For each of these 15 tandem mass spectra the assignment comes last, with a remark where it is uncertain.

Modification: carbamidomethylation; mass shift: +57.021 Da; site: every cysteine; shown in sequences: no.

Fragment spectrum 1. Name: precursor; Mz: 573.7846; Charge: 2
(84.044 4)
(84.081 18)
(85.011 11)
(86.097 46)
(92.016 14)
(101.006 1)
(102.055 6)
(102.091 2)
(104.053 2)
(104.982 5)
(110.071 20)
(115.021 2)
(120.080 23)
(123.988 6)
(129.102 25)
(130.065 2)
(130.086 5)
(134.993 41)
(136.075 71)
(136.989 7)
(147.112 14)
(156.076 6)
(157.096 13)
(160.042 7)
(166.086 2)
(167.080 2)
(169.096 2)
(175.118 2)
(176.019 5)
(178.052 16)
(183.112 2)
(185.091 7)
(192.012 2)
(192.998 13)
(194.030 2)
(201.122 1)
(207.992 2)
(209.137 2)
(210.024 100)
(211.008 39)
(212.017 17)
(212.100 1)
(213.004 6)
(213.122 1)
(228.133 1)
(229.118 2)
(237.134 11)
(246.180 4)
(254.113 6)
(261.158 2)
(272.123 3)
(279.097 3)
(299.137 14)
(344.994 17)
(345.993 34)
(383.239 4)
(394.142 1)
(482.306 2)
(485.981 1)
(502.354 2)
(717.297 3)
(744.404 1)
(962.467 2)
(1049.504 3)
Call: PSSMFDVHVK, probability 95%
Modifications: none
Molecular formula: C51H79N13O15S
Taxon: Homo sapiens
Order not fixed by the main ion series: F5-D6
Interpreted peaks: 129.102: y(1)-H2O+ | 120.080: Imm-F | 110.071: Imm-H | 84.081: Imm-K-NH3 | 147.112: y(1)+ | 157.096: a(2)+ | 185.091: b(2)+ | 254.113: b(3)-H2O+ | 130.086: y(1)-NH3+ | 383.239: y(3)+ | 246.180: y(2)+ | 272.123: b(3)+ | 1049.504: y(9)+ | 167.080: b(2)-H2O+ | 482.306: y(4)+ | 104.053: Imm-M | 962.467: y(8)+ | 744.404: y(6)+

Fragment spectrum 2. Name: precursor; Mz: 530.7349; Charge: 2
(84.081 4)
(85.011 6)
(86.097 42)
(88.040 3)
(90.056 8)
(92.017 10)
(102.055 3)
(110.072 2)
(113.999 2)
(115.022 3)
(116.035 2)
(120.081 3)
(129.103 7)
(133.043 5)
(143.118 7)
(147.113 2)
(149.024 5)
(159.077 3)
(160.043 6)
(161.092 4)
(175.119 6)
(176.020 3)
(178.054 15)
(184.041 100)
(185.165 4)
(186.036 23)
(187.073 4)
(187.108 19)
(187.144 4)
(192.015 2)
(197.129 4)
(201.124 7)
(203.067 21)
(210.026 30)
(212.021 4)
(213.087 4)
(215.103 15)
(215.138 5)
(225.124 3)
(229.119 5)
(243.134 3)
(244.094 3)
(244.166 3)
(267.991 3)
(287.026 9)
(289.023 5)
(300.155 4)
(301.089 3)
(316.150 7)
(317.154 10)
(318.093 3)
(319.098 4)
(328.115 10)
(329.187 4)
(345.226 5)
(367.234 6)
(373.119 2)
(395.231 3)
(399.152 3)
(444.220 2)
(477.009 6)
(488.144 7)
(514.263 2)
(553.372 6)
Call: ELGICPDDAA, probability 35%
Interpreted peaks: 86.097: Imm-L/I | 90.056: y(1)+ | 215.138: a(2)+ | 133.043: Imm-C(cam) | 300.155: b(3)+ | 161.092: y(2)+ | 395.231: b(4)-H2O+ | 102.055: a(1)+ | 243.134: b(2)+ | 88.040: Imm-D | 225.124: b(2)-H2O+

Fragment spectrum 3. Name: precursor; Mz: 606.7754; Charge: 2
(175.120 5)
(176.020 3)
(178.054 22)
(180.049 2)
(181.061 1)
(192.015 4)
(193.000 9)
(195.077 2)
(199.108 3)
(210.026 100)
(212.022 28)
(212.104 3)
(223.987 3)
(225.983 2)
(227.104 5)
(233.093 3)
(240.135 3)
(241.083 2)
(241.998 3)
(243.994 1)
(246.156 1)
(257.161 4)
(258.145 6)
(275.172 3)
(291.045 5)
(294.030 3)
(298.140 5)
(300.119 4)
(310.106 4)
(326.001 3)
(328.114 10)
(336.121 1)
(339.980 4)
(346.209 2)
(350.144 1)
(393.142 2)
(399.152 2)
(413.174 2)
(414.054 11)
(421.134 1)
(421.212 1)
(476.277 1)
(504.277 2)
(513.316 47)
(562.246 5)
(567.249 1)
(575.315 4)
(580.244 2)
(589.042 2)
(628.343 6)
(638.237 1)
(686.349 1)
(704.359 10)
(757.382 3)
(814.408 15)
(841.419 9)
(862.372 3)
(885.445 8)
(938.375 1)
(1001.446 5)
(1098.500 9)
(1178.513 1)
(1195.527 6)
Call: NPCHEASAAQK, probability 90%
Modifications: only the fixed ones
Molecular formula: C48H77N17O18S
Taxon: Homo sapiens
Order not fixed by the main ion series: S7-A8, Q10-K11
Interpreted peaks: 704.359: y(7)+ | 841.419: y(8)+ | 1098.500: y(10)+ | 258.145: y(2)-NH3+ | 1001.446: y(9)+ | 257.161: y(2)-H2O+ | 575.315: y(6)+ | 212.104: b(2)+ | 275.172: y(2)+ | 346.209: y(3)+ | 504.277: y(5)+ | 195.077: b(2)-NH3+ | 638.237: b(5)+ | 686.349: y(7)-H2O+ | 938.375: b(9)+ | 421.212: y(8)++

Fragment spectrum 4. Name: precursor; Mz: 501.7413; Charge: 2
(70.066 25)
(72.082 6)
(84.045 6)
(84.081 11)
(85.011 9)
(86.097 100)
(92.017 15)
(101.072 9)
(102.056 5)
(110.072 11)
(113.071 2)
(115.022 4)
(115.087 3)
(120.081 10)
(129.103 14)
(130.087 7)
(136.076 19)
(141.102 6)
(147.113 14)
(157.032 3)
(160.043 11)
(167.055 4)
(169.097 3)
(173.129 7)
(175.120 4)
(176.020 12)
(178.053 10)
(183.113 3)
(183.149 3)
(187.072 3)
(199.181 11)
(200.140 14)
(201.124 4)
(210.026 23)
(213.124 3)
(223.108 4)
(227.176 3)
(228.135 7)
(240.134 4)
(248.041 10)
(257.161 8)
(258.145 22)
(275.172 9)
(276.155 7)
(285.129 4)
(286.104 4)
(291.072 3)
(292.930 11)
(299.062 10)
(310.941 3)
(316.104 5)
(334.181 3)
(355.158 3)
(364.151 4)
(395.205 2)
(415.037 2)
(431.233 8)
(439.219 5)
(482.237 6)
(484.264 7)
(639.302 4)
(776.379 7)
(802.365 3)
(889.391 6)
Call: ISYAQ[Deamidated]YEK, probability 98%
Modifications: deamidation on Q5
Molecular formula: C46H67N9O16
Taxon: Homo sapiens
Order not fixed by the main ion series: A4-Q5
Interpreted peaks: 86.097: Imm-L/I | 258.145: y(2)-H2O+ | 136.076: Imm-Y | 147.113: y(1)+ | 129.103: y(1)-H2O+ | 84.081: Imm-K-NH3 | 130.087: y(1)-NH3+ | 276.155: y(2)+ | 173.129: a(2)+ | 84.045: Imm-E-H2O | 889.391: y(7)+ | 439.219: y(3)+ | 102.056: Imm-E | 201.124: b(2)+ | 639.302: y(5)+ | 364.151: internal-YAQ[Deamidated] | 802.365: y(6)+ | 183.113: b(2)-H2O+

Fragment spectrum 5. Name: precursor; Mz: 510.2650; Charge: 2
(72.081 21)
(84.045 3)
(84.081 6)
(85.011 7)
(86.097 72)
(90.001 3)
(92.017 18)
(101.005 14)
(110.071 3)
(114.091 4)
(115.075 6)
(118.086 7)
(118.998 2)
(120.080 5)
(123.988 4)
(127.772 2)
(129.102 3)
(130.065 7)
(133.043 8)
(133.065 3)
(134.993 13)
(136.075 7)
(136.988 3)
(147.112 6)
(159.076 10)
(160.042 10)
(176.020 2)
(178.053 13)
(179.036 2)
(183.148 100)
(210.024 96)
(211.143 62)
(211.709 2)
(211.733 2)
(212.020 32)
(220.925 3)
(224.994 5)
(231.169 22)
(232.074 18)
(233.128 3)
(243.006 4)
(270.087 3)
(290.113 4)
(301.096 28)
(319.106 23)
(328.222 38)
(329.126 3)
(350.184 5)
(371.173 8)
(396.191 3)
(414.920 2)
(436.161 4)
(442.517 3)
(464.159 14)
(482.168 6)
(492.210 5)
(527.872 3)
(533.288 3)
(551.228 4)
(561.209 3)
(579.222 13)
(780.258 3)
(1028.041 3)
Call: CASYPIPLV, probability 99%
Modifications: only the fixed ones
Molecular formula: C47H74N10O13S
Taxon: Homo sapiens
Order not fixed by the main ion series: C1-A2
Interpreted peaks: 86.097: Imm-L/I | 328.222: y(3)+ | 301.096: b(3)-H2O+ | 319.106: b(3)+ | 231.169: y(2)+ | 72.081: Imm-V | 232.074: b(2)+ | 464.159: b(4)-H2O+ | 579.222: b(5)+ | 133.043: a(1)+ | 118.086: y(1)+ | 136.075: Imm-Y | 482.168: b(4)+ | 551.228: a(5)+ | 561.209: b(5)-H2O+

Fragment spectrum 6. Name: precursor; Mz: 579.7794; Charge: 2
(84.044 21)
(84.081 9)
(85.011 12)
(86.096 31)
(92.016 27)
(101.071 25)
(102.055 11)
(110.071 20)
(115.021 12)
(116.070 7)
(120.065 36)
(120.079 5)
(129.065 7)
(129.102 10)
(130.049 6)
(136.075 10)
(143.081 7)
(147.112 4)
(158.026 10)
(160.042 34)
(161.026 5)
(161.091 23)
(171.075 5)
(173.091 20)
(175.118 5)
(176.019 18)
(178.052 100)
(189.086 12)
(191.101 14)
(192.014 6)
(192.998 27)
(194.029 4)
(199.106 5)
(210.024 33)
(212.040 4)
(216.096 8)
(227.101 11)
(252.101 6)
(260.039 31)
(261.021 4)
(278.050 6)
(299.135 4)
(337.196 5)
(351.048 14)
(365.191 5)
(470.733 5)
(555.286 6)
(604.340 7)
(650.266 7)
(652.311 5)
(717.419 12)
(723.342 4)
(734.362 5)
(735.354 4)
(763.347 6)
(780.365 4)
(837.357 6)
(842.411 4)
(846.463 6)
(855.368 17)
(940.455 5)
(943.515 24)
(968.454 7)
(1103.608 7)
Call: TSQTWHGGIAT, probability 99%
Modifications: none
Molecular formula: C50H75N15O17
Taxon: Homo sapiens
Order not fixed by the main ion series: T1-S2, T4-W5, H6-G8
Interpreted peaks: 120.065: y(1)+ | 86.096: Imm-L/I | 101.071: Imm-Q | 161.091: a(2)+ | 84.044: Imm-Q-NH3 | 173.091: y(2)-H2O+ | 110.071: Imm-H | 855.368: b(8)+ | 191.101: y(2)+ | 189.086: b(2)+ | 102.055: y(1)-H2O+ | 968.454: b(9)+ | 555.286: y(6)+ | 837.357: b(8)-H2O+ | 940.455: a(9)+ | 365.191: internal-HGGI | 171.075: b(2)-H2O+ | 299.135: b(3)-H2O+ | 842.411: y(8)+

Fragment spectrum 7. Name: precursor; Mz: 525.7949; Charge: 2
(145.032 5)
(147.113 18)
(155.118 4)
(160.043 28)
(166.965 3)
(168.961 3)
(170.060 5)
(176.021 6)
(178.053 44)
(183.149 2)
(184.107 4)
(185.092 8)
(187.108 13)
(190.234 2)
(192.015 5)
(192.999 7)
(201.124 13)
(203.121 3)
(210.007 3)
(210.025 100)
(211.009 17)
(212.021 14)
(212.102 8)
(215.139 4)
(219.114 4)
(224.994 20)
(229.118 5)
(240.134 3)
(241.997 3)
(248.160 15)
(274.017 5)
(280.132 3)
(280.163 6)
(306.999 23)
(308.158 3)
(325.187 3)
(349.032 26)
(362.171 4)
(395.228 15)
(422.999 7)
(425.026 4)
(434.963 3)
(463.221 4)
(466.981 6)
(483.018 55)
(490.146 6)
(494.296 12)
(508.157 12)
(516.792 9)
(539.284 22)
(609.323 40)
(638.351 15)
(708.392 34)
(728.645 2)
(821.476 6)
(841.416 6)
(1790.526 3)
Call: QTLVDVFTK, probability 99%
Modifications: none
Molecular formula: C48H79N11O15
Taxon: Homo sapiens
Order not fixed by the main ion series: Q1-T2
Interpreted peaks: 609.323: y(5)+ | 708.392: y(6)+ | 539.284: b(5)-H2O+ | 147.113: y(1)+ | 248.160: y(2)+ | 395.228: y(3)+ | 638.351: b(6)-H2O+ | 494.296: y(4)+ | 516.792: parent-H2O++ | 212.102: b(2)-H2O+ | 821.476: y(7)+ | 362.171: internal-DVF | 463.221: internal-DVFT | 325.187: b(3)-H2O+

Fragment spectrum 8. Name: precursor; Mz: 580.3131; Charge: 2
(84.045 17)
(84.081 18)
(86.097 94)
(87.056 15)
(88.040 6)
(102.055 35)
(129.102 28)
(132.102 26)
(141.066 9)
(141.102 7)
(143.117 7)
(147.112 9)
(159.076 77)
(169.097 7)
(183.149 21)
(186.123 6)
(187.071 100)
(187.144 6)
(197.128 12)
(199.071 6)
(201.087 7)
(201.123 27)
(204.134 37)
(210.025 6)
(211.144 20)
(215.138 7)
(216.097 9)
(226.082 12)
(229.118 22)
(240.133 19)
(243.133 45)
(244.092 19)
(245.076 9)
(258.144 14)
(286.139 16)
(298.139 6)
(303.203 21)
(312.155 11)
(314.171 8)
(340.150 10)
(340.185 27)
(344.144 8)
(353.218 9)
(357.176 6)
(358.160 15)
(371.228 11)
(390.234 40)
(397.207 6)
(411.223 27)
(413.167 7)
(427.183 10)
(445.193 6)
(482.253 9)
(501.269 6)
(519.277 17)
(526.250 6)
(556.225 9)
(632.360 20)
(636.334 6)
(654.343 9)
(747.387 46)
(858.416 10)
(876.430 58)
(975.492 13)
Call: EKLEATINEL, probability 50%
Interpreted peaks: 86.097: Imm-L/I | 243.133: y(2)-H2O+ | 102.055: a(1)+ | 132.102: y(1)+ | 240.133: b(2)-H2O+ | 84.081: Imm-K-NH3 | 84.045: Imm-E-H2O | 358.160: y(3)-NH3+ | 87.056: Imm-N | 258.144: b(2)+ | 371.228: b(3)+ | 654.343: b(6)-H2O+ | 482.253: b(4)-H2O+ | 353.218: b(3)-H2O+ | 314.171: internal-LEA | 357.176: y(3)-H2O+

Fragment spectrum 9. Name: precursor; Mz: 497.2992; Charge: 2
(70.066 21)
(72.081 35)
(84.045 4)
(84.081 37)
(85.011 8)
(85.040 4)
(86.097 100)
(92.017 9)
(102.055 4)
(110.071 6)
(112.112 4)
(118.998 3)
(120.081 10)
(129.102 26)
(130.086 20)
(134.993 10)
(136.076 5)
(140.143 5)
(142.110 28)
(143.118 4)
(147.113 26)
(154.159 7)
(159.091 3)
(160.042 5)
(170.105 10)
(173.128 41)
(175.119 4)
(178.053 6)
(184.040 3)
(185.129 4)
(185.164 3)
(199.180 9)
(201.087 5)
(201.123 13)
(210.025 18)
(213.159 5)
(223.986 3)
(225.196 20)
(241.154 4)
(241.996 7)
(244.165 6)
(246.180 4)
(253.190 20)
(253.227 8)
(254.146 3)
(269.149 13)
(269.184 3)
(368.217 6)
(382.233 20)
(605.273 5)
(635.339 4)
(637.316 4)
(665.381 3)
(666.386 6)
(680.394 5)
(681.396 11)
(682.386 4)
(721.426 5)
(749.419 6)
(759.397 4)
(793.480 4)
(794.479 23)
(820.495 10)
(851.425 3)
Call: SLIAEVLVK and a sodium ion in place of a proton (+21.982 Da), position not fixed by the fragments, probability 50%
Interpreted peaks: 86.097: Imm-L/I | 173.128: a(2)+ | 84.081: Imm-K-NH3 | 72.081: Imm-V | 129.102: y(1)-H2O+ | 147.113: y(1)+ | 130.086: y(1)-NH3+ | 201.123: b(2)+ | 680.394: y(6)+ | 246.180: y(2)+ | 793.480: y(7)+ | 635.339: b(6)+

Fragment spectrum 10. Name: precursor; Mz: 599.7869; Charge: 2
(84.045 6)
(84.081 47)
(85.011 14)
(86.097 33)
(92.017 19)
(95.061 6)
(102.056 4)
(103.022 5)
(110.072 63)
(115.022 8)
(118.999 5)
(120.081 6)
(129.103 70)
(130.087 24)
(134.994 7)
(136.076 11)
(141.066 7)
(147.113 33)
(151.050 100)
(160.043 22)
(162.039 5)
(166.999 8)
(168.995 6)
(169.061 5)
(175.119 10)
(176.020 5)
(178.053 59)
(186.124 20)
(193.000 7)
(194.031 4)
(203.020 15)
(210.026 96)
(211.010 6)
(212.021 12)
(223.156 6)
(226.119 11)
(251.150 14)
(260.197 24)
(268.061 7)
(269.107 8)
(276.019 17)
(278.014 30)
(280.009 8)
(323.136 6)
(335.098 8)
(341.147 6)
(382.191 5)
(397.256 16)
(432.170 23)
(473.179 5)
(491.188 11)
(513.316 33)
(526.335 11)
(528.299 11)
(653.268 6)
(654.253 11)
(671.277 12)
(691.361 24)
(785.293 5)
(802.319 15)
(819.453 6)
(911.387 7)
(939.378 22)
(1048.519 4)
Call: unknown

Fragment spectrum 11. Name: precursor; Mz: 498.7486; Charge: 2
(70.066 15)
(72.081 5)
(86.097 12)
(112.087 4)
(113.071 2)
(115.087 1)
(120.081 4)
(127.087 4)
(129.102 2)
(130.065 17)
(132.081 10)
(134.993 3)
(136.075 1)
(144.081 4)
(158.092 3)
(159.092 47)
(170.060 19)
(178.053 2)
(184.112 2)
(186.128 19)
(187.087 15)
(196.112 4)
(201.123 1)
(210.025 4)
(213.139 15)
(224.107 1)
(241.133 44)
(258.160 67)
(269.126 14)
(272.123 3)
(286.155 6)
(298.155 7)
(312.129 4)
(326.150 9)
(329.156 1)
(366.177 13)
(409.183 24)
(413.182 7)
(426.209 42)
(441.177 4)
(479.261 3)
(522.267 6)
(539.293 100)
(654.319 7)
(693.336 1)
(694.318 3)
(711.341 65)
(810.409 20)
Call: unassigned

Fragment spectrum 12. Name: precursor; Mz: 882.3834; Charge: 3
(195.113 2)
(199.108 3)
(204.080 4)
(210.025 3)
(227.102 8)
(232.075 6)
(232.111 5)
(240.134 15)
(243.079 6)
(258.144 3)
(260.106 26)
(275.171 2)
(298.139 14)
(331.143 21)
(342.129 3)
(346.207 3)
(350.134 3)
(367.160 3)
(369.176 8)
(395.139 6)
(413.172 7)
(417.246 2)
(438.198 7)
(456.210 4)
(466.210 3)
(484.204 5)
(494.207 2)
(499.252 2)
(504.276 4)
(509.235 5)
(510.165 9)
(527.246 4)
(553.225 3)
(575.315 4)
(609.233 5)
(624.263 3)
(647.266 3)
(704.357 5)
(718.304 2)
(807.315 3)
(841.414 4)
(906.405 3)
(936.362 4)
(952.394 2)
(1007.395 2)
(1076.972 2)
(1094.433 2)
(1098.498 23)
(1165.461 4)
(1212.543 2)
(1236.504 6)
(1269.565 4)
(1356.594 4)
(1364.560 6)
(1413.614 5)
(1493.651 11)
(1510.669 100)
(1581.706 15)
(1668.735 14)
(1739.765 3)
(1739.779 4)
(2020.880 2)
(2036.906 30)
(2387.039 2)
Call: VCAYDPEAASAPGSGNPCHEASAAQK, probability 99%
Modifications: only the fixed ones
Molecular formula: C108H165N33O41S2
Taxon: Homo sapiens
Order not fixed by the main ion series: V1-C2, P6-A8, P17-C18, Q25-K26
Interpreted peaks: 1510.669: y(15)+ | 2036.906: y(21)+ | 260.106: b(2)+ | 1098.498: y(10)+ | 331.143: b(3)+ | 1581.706: y(16)+ | 1668.735: y(17)+ | 298.139: internal-PEA | 1493.651: y(15)-NH3+ | 510.165: internal-CAYD | 369.176: internal-PEAA | 227.102: internal-PE | 395.139: internal-CAY | 232.075: internal-CA | 232.111: a(2)+ | 609.233: b(5)+ | 1413.614: y(14)+ | 704.357: y(7)+ | 841.414: y(8)+ | 575.315: y(6)+ | 527.246: internal-PEAASA | 1739.779: y(18)+ | 204.080: internal-CA-CO | 1356.594: y(13)+ | 1269.565: y(12)+ | 504.276: y(5)+ | 456.210: internal-PEAAS | 346.207: y(3)+ | 258.144: y(2)-NH3+ | 342.129: internal-DPE | 466.210: a(4)+ | 199.108: internal-PE-CO | 350.134: internal-AYD | 417.246: y(4)+ | 275.171: y(2)+ | 1212.543: y(11)+ | 494.207: b(4)+

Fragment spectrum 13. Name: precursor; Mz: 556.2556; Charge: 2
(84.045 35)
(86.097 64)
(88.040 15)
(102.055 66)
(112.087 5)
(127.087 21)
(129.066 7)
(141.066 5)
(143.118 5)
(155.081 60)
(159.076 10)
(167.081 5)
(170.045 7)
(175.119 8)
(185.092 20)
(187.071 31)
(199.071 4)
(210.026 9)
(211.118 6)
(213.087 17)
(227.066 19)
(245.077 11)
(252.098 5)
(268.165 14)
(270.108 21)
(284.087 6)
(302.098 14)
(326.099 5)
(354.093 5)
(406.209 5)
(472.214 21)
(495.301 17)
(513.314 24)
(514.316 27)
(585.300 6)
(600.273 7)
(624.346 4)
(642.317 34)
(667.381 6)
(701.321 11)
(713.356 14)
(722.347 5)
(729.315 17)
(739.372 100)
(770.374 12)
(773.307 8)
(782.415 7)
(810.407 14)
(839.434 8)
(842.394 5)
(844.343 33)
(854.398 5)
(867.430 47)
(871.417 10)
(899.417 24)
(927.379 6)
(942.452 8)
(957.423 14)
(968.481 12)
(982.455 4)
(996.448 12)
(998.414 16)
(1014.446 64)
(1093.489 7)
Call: EN[Deamidated]GAQSSYVR, probability 98%
Modifications: deamidation on N2
Molecular formula: C45H70N14O19
Taxon: Homo sapiens
Order not fixed by the main ion series: Q5-V9
Interpreted peaks: 739.372: y(6)+ | 102.055: a(1)+ | 867.430: y(8)+ | 84.045: Imm-E-H2O | 227.066: b(2)-H2O+ | 810.407: y(7)+ | 302.098: b(3)+ | 245.077: b(2)+ | 175.119: y(1)+ | 284.087: b(3)-H2O+ | 112.087: Imm-R-NH3 | 722.347: y(6)-NH3+ | 982.455: y(9)+

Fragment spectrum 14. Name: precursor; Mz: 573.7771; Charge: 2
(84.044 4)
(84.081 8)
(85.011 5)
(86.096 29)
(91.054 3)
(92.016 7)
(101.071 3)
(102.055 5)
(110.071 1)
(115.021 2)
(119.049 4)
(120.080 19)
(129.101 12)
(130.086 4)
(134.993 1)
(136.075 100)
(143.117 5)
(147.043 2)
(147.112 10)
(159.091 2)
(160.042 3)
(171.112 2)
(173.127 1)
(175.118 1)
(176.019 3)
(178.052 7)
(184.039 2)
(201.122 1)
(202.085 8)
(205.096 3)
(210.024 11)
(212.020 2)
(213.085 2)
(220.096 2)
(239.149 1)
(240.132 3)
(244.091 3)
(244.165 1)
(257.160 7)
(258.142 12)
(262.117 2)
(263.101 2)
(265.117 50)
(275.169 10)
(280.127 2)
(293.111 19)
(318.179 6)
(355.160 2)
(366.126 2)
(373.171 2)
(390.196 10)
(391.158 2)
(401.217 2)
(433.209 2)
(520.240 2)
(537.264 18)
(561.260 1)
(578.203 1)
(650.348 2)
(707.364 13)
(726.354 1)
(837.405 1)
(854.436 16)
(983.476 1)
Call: YEFGIFN[Deamidated]QK, probability 99%
Modifications: deamidation on N7
Molecular formula: C55H75N11O16
Order not fixed by the main ion series: none
Interpreted peaks: 136.075: Imm-Y | 265.117: a(2)+ | 86.096: Imm-L/I | 293.111: b(2)+ | 120.080: Imm-F | 537.264: y(4)+ | 854.436: y(7)+ | 707.364: y(6)+ | 258.142: y(2)-NH3+ | 129.101: y(1)-H2O+ | 275.169: y(2)+ | 390.196: y(3)+ | 147.112: y(1)+ | 84.081: Imm-K-NH3 | 257.160: y(2)-H2O+ | 318.179: internal-FGI | 102.055: Imm-E | 143.117: internal-GI-CO | 84.044: Imm-E-H2O | 130.086: y(1)-NH3+ | 205.096: internal-FG | 101.071: Imm-Q | 244.091: internal-N[Deamidated]Q | 391.158: internal-FN[Deamidated]Q | 373.171: y(3)-NH3+ | 650.348: y(5)+ | 171.112: internal-GI | 263.101: internal-FN[Deamidated] | 520.240: y(4)-NH3+ | 433.209: internal-GIFN[Deamidated] | 983.476: y(8)+ | 837.405: y(7)-NH3+

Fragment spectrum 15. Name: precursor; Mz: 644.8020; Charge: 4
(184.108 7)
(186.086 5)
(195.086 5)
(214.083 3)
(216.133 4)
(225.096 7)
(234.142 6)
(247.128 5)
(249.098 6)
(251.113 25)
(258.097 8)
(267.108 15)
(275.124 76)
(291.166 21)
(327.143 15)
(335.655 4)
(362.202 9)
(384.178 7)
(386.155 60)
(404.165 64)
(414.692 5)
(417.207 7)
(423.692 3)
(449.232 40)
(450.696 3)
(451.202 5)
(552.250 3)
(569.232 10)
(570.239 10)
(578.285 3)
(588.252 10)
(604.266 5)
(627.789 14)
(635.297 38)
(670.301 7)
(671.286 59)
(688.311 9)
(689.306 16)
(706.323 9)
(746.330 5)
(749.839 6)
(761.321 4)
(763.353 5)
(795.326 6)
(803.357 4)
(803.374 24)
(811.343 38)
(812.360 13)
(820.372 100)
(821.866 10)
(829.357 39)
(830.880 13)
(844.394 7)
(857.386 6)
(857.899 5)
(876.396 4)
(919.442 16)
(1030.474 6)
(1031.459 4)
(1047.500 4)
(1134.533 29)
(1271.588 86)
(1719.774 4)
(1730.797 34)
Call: HHEPSTR[Deamidated]AGSSR[Deamidated]HSQVGQGESAGSK, probability 70%; else HHEPSTR[Deamidated]AGSSRHSQ[Deamidated]VGQGESAGSK, probability 30%
Taxon: Homo sapiens
Interpreted peaks for the first candidate: 820.372: y(9)+ | 1271.588: y(13)+ | 275.124: b(2)+ | 404.165: b(3)+ | 386.155: b(3)-H2O+ | 671.286: b(6)-H2O+ | 449.232: y(5)+ | 829.357: b(7)-NH3+ | 635.297: y(7)+ | 1730.797: y(18)+ | 1134.533: y(12)+ | 251.113: b(4)++ | 291.166: y(3)+ | 919.442: y(10)+ | 267.108: internal-HE | 627.789: y(13)-NH3++ | 570.239: b(5)-H2O+ | 588.252: b(5)+ | 821.866: y(17)-NH3++ | 706.323: y(14)-NH3++ | 362.202: y(4)+ | 417.207: internal-STR[Deamidated]A | 225.096: internal-HS | 234.142: y(2)+ | 749.839: y(15)-NH3++ | 249.098: internal-HE-H2O | 1030.474: y(11)-NH3+ | 857.386: y(18)-NH3++ | 763.353: y(8)+ | 414.692: b(7)-H2O++ | 186.086: internal-GQ | 746.330: y(8)-NH3+ | 247.128: a(2)+ | 803.357: y(9)-NH3+ | 1047.500: y(11)+ | 216.133: y(2)-H2O+ | 423.692: b(7)++ | 450.696: b(8)-NH3++

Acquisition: The sample analysed here came from Homo sapiens. The protease used was trypsin. Source instrument: Q Exactive Plus. Charge deconvolution was applied to those fragments whose charge was readable.